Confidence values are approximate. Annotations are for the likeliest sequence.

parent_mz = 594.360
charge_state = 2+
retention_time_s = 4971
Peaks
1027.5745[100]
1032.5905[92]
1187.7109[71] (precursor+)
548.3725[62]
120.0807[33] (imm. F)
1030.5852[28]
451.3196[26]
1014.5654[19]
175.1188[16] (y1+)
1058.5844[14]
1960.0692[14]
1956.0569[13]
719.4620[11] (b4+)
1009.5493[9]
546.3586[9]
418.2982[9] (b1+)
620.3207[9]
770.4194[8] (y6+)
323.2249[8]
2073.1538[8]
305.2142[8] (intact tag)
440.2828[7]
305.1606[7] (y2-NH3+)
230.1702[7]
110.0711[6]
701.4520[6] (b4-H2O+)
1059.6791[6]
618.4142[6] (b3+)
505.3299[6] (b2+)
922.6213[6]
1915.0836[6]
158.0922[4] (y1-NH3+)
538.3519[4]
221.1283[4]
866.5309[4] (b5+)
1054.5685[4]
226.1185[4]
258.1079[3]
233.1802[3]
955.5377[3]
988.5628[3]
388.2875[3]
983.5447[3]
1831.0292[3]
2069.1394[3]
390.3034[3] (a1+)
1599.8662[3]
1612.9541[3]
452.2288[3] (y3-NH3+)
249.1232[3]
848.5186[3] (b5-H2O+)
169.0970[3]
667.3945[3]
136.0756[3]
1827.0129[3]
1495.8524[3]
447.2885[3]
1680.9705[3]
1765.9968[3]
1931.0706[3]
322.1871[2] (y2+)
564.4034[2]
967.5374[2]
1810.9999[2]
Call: [+304.2071]-ISITFFR
Probability: 0.99
Intensity explained: 27%
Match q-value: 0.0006
Residues whose order the peaks leave open: none

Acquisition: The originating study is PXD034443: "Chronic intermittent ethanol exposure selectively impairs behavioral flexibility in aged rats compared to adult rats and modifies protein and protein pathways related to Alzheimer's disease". The sample material stems from Rattus norvegicus. Sample details: material: hippocampus; time: young adult (8 weeks old at start); tmt mix: ethanol gavage and water gavage rats; fraction: 24. The digestion used trypsin. Note that the instrument was Q Exactive HF.